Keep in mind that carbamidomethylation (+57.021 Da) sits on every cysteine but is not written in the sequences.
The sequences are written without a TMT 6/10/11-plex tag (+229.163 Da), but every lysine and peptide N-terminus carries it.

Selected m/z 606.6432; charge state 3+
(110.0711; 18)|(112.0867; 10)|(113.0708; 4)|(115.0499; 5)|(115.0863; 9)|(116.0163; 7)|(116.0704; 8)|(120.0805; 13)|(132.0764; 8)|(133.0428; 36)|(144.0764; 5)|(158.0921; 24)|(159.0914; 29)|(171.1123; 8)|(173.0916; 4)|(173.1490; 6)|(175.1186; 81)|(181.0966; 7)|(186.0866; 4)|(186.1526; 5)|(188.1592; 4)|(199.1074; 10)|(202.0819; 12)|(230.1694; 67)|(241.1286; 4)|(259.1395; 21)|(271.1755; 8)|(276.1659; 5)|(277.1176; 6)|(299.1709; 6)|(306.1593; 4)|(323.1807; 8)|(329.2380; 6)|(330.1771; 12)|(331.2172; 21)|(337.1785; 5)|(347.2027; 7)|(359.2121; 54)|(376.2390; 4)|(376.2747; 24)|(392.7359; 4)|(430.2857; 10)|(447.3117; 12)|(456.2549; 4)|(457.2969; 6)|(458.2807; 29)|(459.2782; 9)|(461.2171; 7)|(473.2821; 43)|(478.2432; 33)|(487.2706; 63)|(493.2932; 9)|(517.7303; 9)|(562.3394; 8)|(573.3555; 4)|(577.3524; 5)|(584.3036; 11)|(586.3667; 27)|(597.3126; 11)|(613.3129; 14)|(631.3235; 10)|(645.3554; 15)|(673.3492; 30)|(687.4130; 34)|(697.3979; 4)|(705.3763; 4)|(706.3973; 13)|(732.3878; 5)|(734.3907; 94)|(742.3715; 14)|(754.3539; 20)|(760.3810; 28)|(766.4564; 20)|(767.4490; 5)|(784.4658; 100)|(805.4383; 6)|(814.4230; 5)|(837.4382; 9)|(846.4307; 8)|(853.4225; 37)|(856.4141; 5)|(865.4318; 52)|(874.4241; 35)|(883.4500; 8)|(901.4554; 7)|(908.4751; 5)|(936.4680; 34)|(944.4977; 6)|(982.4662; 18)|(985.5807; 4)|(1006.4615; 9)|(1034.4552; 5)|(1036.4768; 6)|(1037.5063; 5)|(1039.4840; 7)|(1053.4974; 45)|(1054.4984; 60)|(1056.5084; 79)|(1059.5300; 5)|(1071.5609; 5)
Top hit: EQWSNCPTIGQIR
ID confidence: 99%
Mods: only the fixed ones
Elemental formula: C75[13C]4H125N22[15N]O24S
Mass error: -0.8 ppm
From protein: Cathepsin B (Ctsb, P10605)
Protein positions: 88-100
Protein's organism: Mus musculus
Observed mass: 1816.908 Da
Order not fixed by the main ion series: G10-I12
Assigned peaks: 112.09 (R-NH3 immonium) | 133.04 (C(cam) immonium) | 158.09 (y(1)-NH3) | 159.09 (W immonium) | 175.12 (y(1)) | 230.17 (cleaved tag) | 271.18 (y(2)-NH3) | 299.17 (int(IGQ)) | 331.22 (a(1)) | 359.21 (b(1)) | 392.74 (y(7) 2+) | 456.25 (y(4)-NH3) | 459.28 (a(2)) | 473.28 (y(4)) | 487.27 (b(2)) | 586.37 (y(5)) | 645.36 (a(3)) | 673.35 (b(3)) | 687.41 (y(6)) | 732.39 (a(4)) | 742.37 (b(4)-H2O) | 760.38 (b(4)) | 766.46 (y(7)-H2O) | 784.47 (y(7)) | 846.43 (a(5)) | 856.41 (b(5)-H2O) | 874.42 (b(5)) | 944.50 (y(8)) | 1006.46 (a(6)) | 1034.46 (b(6))
Looks chimeric with: EVFEMATR (2+, m/z 606.32): 276.17 (y(2)) | 347.20 (y(3)) | 458.28 (b(2)) | 478.24 (y(4)) | 734.39 (b(4)) | 754.35 (y(6)) | 853.42 (y(7)) | 865.43 (b(5)) | 936.47 (b(6))

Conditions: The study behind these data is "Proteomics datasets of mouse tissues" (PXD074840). Organism(s): Mus musculus. Conditions of this sample: strain: C57BL/6N; sex: male and female mixed in TMT set. Enzyme: trypsin. The instrument in this experiment was Orbitrap Exploris 240; ions were fragmented by HCD.